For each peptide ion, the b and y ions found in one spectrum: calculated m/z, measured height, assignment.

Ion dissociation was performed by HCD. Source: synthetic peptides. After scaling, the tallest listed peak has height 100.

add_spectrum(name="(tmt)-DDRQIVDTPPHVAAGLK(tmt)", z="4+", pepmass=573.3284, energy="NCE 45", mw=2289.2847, peaks={308.666: (5, "b3++"), 345.197: (12, "b1"), 372.696: (7, "b4++"), 376.276: (26, "y1"), 429.238: (10, "b5++"), 460.224: (5, "b2"), 478.772: (9, "b6++"), 489.360: (6, "y2"), 536.285: (100, "b7++"), 546.381: (12, "y3"), 586.809: (62, "b8++"), 616.325: (2, "b3"), 617.418: (10, "y4"), 635.335: (2, "b9++"), 683.862: (1, "b10++"), 688.456: (13, "y5"), 787.524: (2, "y6"), 1071.563: (1, "b7")})

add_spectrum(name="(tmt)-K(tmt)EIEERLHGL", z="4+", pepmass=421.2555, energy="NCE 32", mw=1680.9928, peaks={132.102: (28, "y1"), 189.123: (36, "y2"), 294.218: (6, "b1++"), 298.187: (4, "y5++"), 326.182: (7, "y3"), 358.739: (41, "b2++"), 362.709: (30, "y6++"), 415.252: (100, "b6+++"), 439.266: (2, "y4"), 452.947: (39, "b7+++"), 479.802: (69, "b4++"), 483.772: (3, "y8++"), 498.633: (85, "b8+++"), 517.640: (63, "b9+++"), 544.324: (14, "b5++"), 548.293: (1, "y9++"), 595.367: (2, "y5"), 622.374: (4, "b6++"), 678.916: (4, "b7++"), 724.410: (2, "y6"), 853.453: (4, "y7")})

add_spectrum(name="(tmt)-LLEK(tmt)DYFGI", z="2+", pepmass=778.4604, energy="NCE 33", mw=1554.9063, peaks={189.123: (1, "y2"), 336.192: (1, "y3"), 343.254: (21, "b1"), 456.338: (9, "b2"), 471.823: (7, "b4++"), 529.337: (100, "b5++"), 585.381: (9, "b3"), 610.868: (34, "b6++"), 684.402: (39, "b7++"), 712.913: (22, "b8++"), 971.540: (6, "y6"), 1057.666: (2, "b5"), 1100.583: (7, "y7"), 1213.667: (12, "y8")})

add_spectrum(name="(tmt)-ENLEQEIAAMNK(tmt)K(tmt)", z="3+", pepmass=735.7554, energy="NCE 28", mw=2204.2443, peaks={359.213: (41, "b1"), 376.276: (100, "y1"), 473.256: (41, "b2"), 489.812: (38, "y4++"), 525.331: (55, "y5++"), 560.849: (52, "y6++"), 586.340: (44, "b3"), 617.391: (55, "y7++"), 681.913: (34, "y8++"), 715.382: (93, "b4"), 733.534: (26, "y2"), 745.942: (67, "y9++"), 810.463: (50, "y10++"), 843.441: (35, "b5"), 847.577: (49, "y3"), 867.005: (37, "y11++"), 915.495: (38, "b12++"), 924.027: (39, "y12++"), 972.484: (67, "b6"), 978.617: (30, "y4"), 1049.654: (28, "y5")})

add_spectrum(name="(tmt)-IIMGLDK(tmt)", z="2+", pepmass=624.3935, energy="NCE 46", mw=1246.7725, peaks={343.254: (100, "b1"), 376.276: (60, "y1"), 456.338: (36, "b2"), 491.303: (12, "y2"), 587.379: (10, "b3"), 604.387: (4, "y3"), 644.400: (11, "b4"), 661.408: (12, "y4"), 757.484: (2, "b5"), 792.449: (9, "y5"), 872.511: (4, "b6"), 905.533: (5, "y6")})